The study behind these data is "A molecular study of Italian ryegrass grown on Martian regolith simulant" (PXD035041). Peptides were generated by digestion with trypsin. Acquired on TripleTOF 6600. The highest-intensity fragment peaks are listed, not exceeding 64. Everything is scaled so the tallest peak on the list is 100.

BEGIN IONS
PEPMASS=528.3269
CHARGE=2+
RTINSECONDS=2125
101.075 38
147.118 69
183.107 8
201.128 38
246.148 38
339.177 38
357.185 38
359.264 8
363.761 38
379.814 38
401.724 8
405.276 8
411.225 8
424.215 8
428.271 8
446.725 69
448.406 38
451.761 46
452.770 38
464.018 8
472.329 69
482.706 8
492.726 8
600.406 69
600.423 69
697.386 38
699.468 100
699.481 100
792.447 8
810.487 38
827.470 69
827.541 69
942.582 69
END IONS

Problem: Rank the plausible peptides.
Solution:
  LDQVQLLVK	confident

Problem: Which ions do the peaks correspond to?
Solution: y(6) 699.481 | y(1) 147.118 | y(5) 600.406 | y(7) 827.541 | y(8) 942.582 | a(2) 201.128 | b(3)-H2O 339.177 | b(3) 357.185 | b(6) 697.386 | b(7) 810.487 | y(3) 359.264 | b(7)-H2O 792.447

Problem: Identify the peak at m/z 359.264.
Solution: m/z 359.264, ion y(3), the last 3 residues (LVK), charge 1+.